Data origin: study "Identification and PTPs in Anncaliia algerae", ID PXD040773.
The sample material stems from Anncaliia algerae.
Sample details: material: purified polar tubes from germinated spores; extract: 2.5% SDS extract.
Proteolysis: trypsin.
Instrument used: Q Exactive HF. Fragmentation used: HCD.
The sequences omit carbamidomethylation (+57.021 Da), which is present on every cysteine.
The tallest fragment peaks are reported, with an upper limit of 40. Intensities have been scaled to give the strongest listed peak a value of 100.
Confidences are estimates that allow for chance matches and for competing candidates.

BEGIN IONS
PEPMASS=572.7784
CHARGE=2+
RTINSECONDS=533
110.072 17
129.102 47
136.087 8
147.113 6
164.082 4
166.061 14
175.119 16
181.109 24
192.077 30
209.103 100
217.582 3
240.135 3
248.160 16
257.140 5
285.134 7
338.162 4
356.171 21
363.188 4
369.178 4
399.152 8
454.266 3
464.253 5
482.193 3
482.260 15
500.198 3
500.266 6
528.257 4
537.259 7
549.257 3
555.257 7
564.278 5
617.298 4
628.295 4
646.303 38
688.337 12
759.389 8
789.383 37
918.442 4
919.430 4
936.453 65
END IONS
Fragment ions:
ion	m/z
y1	175.119
y5	617.298
y6	688.337
y7	789.383
y8	936.453
y9 2+	537.259
b2	209.103
b3	356.171
b5	528.257
y8-H2O	918.442
y8-NH3	919.430
b3-H2O	338.162
a2	181.109
internal HF-CO	257.140
internal HF	285.134
imm H	110.072
Matches:
- AHFTANQAER (0.99)
Elemental formula: C48H73N17O16 | Mass error: +0.1 ppm | Share of listed intensity explained: 58% | Bond coverage: 6 of 9 | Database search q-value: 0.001 | From protein: Ribosomal protein L24 (H312_03322, A0A059EX28) | Protein positions: 17-26